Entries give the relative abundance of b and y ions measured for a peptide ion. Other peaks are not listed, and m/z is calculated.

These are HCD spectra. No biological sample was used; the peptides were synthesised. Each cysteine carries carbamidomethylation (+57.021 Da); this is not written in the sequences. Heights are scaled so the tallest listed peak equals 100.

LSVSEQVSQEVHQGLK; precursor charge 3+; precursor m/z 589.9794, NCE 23
  147.1128: 10 (y1)
  159.1128: 6 (y3(2+))
  201.1234: 57 (b2)
  260.1969: 2 (y2)
  300.1918: 2 (b3)
  317.2183: 4 (y3)
  387.2238: 3 (b4)
  445.2769: 4 (y4)
  469.7563: 2 (y8(2+))
  513.2723: 11 (y9(2+))
  516.2664: 2 (b5)
  562.8066: 10 (y10(2+))
  582.3358: 7 (y5)
  626.8359: 12 (y11(2+))
  644.3250: 3 (b6)
  662.3306: 3 (b12(2+))
  691.3572: 19 (y12(2+))
  726.3599: 8 (b13(2+))
  734.8732: 97 (y13(2+))
  784.4073: 100 (y14(2+))
  827.9234: 73 (y15(2+))
  938.5054: 3 (y8)
  1025.5375: 6 (y9)

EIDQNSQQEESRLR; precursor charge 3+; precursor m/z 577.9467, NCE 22
  175.1190: 1 (y1)
  243.1339: 9 (b2)
  266.1717: 1 (y4(2+))
  330.6930: 2 (y5(2+))
  395.2143: 5 (y6(2+))
  459.2436: 13 (y7(2+))
  486.2195: 5 (b4)
  523.2729: 11 (y8(2+))
  566.7889: 50 (y9(2+))
  623.8104: 71 (y10(2+))
  687.8397: 23 (y11(2+))
  745.3531: 100 (y12(2+))
  801.8951: 1 (y13(2+))

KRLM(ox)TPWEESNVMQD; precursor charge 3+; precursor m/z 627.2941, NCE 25
  134.0448: 10 (y1)
  262.1034: 31 (y2)
  393.1439: 7 (y3)
  529.7762: 2 (b8(2+))
  545.3228: 1 (b4)
  594.2975: 3 (b9(2+))
  637.8135: 3 (b10(2+))
  694.8350: 39 (b11(2+))
  744.3692: 100 (b12(2+))
  809.8895: 56 (b13(2+))
  873.9188: 10 (b14(2+))
  1058.5452: 1 (b8)

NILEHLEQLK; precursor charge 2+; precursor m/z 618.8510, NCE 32
  147.1128: 23 (y1)
  228.1343: 81 (b2)
  260.1969: 15 (y2)
  341.2183: 24 (b3)
  384.2242: 29 (y6(2+))
  388.2554: 10 (y3)
  448.7455: 8 (y7(2+))
  470.2609: 6 (b4)
  489.2562: 2 (b8(2+))
  505.2875: 51 (y8(2+))
  517.2980: 26 (y4)
  561.8295: 13 (y9(2+))
  607.3198: 12 (b5)
  630.3821: 32 (y5)
  720.4039: 9 (b6)
  767.4410: 59 (y6)
  849.4465: 12 (b7)
  896.4836: 59 (y7)
  977.5051: 18 (b8)
  1009.5677: 100 (y8)
  1090.5891: 6 (b9)
  1122.6517: 1 (y9)

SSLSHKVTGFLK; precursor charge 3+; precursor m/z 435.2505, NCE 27
  147.1128: 13 (y1)
  175.0713: 19 (b2)
  260.1969: 6 (y2)
  283.1708: 1 (y5(2+))
  288.1554: 2 (b3)
  320.6743: 1 (b6(2+))
  332.7050: 1 (y6(2+))
  370.2085: 3 (b7(2+))
  375.1874: 1 (b4)
  396.7525: 4 (y7(2+))
  407.2653: 1 (y3)
  420.7323: 1 (b8(2+))
  464.2867: 7 (y4)
  465.2820: 26 (y8(2+))
  508.7980: 58 (y9(2+))
  512.2463: 1 (b5)
  522.7773: 3 (b10(2+))
  565.3344: 100 (y5)
  565.3400: 100 (y10(2+))
  579.3193: 1 (b11(2+))
  608.8561: 52 (y11(2+))
  640.3413: 4 (b6)
  664.4028: 16 (y6)
  739.4097: 1 (b7)
  792.4978: 14 (y7)
  897.4789: 1 (b9)
  929.5567: 2 (y8)
  1016.5887: 2 (y9)
  1044.5472: 2 (b10)

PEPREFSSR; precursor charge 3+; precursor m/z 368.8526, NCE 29
  175.1190: 3 (y1)
  227.1026: 6 (b2)
  262.1510: 1 (y2)
  349.1830: 2 (y3)
  391.2012: 1 (y6(2+))
  439.7276: 100 (y7(2+))
  496.2514: 3 (y4)
  504.2489: 18 (y8(2+))
  625.2940: 2 (y5)